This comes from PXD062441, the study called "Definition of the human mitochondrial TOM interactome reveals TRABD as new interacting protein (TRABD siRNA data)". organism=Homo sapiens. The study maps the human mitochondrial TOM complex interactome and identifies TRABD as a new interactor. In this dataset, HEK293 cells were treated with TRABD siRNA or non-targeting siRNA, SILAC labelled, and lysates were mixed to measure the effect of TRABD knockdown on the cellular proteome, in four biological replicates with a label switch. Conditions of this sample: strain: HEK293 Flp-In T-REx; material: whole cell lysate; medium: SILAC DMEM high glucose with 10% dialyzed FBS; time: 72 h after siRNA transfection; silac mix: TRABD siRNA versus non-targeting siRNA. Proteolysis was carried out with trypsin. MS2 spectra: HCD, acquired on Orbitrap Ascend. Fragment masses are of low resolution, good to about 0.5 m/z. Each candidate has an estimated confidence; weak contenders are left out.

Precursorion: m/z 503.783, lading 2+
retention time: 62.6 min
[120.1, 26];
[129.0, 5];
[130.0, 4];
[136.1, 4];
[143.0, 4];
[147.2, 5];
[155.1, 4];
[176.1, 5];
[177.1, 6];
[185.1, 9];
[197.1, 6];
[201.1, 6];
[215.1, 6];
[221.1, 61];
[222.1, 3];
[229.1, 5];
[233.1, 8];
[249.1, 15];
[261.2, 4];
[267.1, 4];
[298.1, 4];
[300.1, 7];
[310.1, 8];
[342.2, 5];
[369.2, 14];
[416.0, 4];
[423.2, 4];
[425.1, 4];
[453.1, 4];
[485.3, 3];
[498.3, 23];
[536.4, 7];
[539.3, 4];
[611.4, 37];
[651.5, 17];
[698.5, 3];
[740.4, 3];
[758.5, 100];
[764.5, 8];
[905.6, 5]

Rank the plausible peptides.
TFFLEALR[Label:13C(6)15N(4)]
How sure: 99%

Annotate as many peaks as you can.
758.5 y6; 221.1 a2; 611.4 y5; 120.1 Imm-F; 498.3 y4; 249.1 b2; 369.2 y3; 185.1 y1; 905.6 y7; 298.1 y2; 740.4 y6-H2O

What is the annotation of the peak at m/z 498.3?
The m/z 498.3 peak is y4, meaning the last 4 residues (EALR), charge 1+.